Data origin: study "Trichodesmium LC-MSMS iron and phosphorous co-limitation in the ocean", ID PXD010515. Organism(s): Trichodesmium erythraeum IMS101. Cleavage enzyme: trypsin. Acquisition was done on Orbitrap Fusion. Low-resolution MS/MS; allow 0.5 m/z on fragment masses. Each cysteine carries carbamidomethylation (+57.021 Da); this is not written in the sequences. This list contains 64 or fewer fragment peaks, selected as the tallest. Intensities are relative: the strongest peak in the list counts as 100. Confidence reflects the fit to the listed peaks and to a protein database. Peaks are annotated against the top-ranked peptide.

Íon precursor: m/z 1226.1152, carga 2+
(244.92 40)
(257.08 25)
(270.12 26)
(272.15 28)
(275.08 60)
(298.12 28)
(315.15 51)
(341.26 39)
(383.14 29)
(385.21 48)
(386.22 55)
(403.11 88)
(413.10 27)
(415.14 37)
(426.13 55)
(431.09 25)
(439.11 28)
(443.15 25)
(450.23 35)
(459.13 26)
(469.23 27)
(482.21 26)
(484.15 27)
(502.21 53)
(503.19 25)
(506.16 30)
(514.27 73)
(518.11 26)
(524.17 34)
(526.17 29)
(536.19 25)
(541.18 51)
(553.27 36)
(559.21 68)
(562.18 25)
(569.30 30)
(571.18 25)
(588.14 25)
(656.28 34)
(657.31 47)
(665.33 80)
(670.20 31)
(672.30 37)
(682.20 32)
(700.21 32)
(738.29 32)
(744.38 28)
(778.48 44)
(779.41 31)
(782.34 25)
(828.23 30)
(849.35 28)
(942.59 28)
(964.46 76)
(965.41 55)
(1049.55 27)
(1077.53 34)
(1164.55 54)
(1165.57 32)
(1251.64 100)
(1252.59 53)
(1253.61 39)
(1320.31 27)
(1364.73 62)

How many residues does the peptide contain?
The peptide has 22 residues.

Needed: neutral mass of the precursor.
2450.216 Da. Working: subtract the proton mass 1.00728 from the m/z, then multiply by 2.

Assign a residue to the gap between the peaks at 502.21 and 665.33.
Measured gap 163.12 versus residue mass 163.06: a match to tyrosine (Y).

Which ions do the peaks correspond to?
275.08: y3+ +GAK; 403.11: y4+ +Q; 502.21: y5+ +V; 665.33: y6+ +Y; 778.48: y7+ +L; 964.46: y9+ +GE; 1077.53: y10+ +L; 1164.55: y11+ +S; 1251.64: y12+ +S; 1364.73: y13+ +L; 270.12: b3+ +LGV; 385.21: b4+ +D; 514.27: b5+ +E; 700.21: b6+ +W; 828.23: b7+ +Q; 257.08: y3-H2O+; 672.30: a6+; 965.41: y9+ 13C; 1165.57: y11+ 13C; 1252.59: y12+ 13C

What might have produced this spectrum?
1. LGVDEWQQMLSSLGELYVQGAK	99%

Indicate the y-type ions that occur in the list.
y3, y4, y5, y6, y7, y9, y10, y11, y12 and y13.